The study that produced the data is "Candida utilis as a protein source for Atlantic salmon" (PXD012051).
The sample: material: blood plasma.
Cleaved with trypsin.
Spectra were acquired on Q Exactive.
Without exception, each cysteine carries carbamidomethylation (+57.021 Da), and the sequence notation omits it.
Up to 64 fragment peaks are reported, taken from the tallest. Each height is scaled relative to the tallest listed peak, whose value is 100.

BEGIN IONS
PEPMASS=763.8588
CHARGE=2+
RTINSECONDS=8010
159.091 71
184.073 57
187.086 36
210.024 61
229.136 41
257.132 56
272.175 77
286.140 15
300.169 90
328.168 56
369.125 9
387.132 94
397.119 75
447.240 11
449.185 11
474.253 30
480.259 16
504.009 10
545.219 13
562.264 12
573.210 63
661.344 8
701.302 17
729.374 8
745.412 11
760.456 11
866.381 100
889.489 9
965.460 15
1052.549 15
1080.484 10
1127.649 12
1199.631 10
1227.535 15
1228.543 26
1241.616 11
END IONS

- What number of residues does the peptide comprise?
  It has 11 residues.

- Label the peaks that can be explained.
  480.26 is y3 +WKF; 866.38 is y6 +PCE; 965.46 is y7 +V; 1080.48 is y8 +D; 1227.54 is y9 +F; 300.17 is b2 +LW; 447.24 is b3 +F; 562.26 is b4 +D; 661.34 is b5 +V; 272.18 is a2; 387.13 is internal-PCE; 573.21 is internal-PCEW; 701.30 is internal-PCEWK; 159.09 is immonium W

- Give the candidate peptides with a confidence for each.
  LWFDVPCEWKF (high, 99%)